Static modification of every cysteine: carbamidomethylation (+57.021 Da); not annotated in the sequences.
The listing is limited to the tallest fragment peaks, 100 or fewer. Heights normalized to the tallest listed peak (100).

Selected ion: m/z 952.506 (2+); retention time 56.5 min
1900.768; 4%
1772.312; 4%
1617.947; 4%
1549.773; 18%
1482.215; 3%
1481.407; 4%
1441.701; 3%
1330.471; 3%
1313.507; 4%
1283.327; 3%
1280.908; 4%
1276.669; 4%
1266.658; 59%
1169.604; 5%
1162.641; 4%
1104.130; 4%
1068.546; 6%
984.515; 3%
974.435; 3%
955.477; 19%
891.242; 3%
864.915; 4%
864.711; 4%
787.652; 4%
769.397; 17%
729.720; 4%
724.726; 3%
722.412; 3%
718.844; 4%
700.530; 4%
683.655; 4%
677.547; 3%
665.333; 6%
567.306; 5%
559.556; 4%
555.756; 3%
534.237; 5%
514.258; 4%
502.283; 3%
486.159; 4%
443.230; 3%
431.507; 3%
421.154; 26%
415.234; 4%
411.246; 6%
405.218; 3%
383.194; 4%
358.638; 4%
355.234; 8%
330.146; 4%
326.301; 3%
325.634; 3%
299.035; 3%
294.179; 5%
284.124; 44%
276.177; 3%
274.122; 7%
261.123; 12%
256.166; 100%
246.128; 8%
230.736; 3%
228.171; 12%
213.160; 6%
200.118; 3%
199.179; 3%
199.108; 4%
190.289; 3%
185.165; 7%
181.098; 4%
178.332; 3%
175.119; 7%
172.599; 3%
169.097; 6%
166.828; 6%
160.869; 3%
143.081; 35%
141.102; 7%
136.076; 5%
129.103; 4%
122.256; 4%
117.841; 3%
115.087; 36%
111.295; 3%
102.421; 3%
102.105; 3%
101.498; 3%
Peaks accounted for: 175.119 is y1 +R, 411.246 is y3 +HV, 769.397 is y6 +TQE, 955.477 is y7 +W, 1169.604 is y9 +TL, 1266.658 is y10 +P, 1549.773 is y13 +PAD, 143.081 is b1 +(carb)-V, 256.166 is b2 +I, 355.234 is b3 +V, 115.087 is a1, 228.171 is a2, 141.102 is int(PA-CO), 169.097 is int(PA), 181.098 is int(PT-H2O), 185.165 is int(IV-CO), 199.108 is int(PT), 213.160 is int(IV), 284.124 is int(PAD), 383.194 is int(VPAD)
Peptide call: (carb)-VIVPADPTLWTQEHVR - 0.99
Chemical formula: C86H134N24O25; Intensity explained: 59%; Bonds covered: 9 of 15; From protein: Friend leukemia integration 1 transcription factor (FLI1, Q01543)

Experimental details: Organism(s): Homo sapiens. The sample: clinical group: histologically normal; time: adult; material: monocytes; extract: basic reversed-phase peptide fractionation; method: basic reversed-phase fractionation, LTQ Orbitrap Velos; fraction: 19. Digestion protease: trypsin. The fragmentation method was HCD.